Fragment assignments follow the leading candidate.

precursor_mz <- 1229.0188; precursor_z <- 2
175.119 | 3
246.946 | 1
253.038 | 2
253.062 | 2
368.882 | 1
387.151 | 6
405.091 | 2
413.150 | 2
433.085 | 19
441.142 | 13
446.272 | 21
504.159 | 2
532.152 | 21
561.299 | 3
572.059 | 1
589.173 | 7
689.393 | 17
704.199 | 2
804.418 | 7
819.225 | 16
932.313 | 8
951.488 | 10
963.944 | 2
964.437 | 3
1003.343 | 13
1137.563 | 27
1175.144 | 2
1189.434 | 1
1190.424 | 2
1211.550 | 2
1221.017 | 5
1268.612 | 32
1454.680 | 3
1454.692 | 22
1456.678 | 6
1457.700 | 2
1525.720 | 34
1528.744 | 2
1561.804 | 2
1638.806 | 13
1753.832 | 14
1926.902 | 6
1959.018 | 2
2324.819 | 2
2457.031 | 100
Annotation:
mz,ion
175.119,y1
387.151,VGDD internal
405.091,a3
433.085,b3
446.272,y4
504.159,a4
532.152,b4
561.299,y5
589.173,b5
689.393,y6
704.199,b6
804.418,y7
819.225,b7
932.313,b8
951.488,y8
1003.343,b9
1137.563,y9
1189.434,b10
1268.612,y10
1454.692,y11
1525.720,y12
1638.806,y13
1753.832,y14
2457.031,parent
Interpretation: C[Pyro-carbamidomethyl]EC[Carbamidomethyl]VGDDIAWMWFDKDGTLR (0.75); else another sequence or form (0.25)
Measured neutral mass: 2456.023 Da

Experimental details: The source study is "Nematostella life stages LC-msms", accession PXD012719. Taxon: Nematostella vectensis. Digested with trypsin. The peptides were measured on Q Exactive. The peak lists were processed by MaxQuant, which moves fragments of known charge to their 1+ m/z.